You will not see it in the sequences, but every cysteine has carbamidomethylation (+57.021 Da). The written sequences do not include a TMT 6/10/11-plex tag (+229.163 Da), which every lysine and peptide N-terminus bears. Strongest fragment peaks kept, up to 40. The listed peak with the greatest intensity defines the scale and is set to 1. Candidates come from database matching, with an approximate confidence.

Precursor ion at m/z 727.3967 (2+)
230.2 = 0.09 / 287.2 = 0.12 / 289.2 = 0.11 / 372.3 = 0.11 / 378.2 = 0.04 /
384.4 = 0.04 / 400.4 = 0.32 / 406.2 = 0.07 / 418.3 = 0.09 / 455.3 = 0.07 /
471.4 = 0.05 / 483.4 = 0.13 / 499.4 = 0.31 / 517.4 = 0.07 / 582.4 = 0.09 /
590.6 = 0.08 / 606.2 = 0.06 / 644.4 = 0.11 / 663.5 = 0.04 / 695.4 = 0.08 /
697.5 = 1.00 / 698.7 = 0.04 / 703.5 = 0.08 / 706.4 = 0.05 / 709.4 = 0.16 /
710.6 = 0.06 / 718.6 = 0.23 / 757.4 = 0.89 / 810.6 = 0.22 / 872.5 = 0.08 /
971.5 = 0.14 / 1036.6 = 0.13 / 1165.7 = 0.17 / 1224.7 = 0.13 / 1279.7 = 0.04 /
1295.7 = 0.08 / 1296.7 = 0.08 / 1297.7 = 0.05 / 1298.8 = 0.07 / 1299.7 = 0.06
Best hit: PGVVDLPEENR, almost certain
Modifications: only the fixed ones | Formula: C60[13C]4H105N16[15N]O21 | Precursor error: +0.9 ppm | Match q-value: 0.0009 | Source protein: Double-strand-break repair protein rad21 homolog (RAD21, O60216) | Residues: 91-101 | Taxon: Homo sapiens | Measured neutral mass: 1452.779 Da
Ion assignments:
230.2 = 0.09 (unassigned) / 287.2 = 0.12 (unassigned) / 289.2 = 0.11 (y_2) / 372.3 = 0.11 (unassigned) / 378.2 = 0.04 (unassigned) /
384.4 = 0.04 (b_2) / 400.4 = 0.32 (y_3-H2O) / 406.2 = 0.07 (unassigned) / 418.3 = 0.09 (y_3) / 455.3 = 0.07 (a_3) /
471.4 = 0.05 (unassigned) / 483.4 = 0.13 (b_3) / 499.4 = 0.31 (unassigned) / 517.4 = 0.07 (unassigned) / 582.4 = 0.09 (b_4) /
590.6 = 0.08 (unassigned) / 606.2 = 0.06 (unassigned) / 644.4 = 0.11 (y_5) / 663.5 = 0.04 (unassigned) / 695.4 = 0.08 (unassigned) /
697.5 = 1.00 (b_5) / 698.7 = 0.04 (unassigned) / 703.5 = 0.08 (unassigned) / 706.4 = 0.05 (unassigned) / 709.4 = 0.16 (unassigned) /
710.6 = 0.06 (unassigned) / 718.6 = 0.23 (precursor-H2O^2) / 757.4 = 0.89 (y_6) / 810.6 = 0.22 (b_6) / 872.5 = 0.08 (y_7) /
971.5 = 0.14 (y_8) / 1036.6 = 0.13 (b_8) / 1165.7 = 0.17 (b_9) / 1224.7 = 0.13 (unassigned) / 1279.7 = 0.04 (b_10) /
1295.7 = 0.08 (unassigned) / 1296.7 = 0.08 (unassigned) / 1297.7 = 0.05 (unassigned) / 1298.8 = 0.07 (unassigned) / 1299.7 = 0.06 (unassigned)

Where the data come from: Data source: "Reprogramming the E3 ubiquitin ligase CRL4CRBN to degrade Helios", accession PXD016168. In terms of species, the sample is from Homo sapiens. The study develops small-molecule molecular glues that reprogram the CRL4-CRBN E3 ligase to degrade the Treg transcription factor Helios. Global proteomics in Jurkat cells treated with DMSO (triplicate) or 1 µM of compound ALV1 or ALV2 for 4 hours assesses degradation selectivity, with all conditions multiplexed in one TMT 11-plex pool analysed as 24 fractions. Experimental condition: run type: fraction series; strain: Jurkat; material: cells; health: T-cell acute lymphoblastic leukemia cell line; time: 4 hours; tmt channels: vehicle (DMSO) x3, ALV1 1 µM, ALV2 1 µM; fraction: 22. Protease used: trypsin. Peptides were fragmented with CID and the spectra were recorded on Orbitrap Fusion Lumos. Low-resolution MS/MS; allow 0.5 m/z on fragment masses.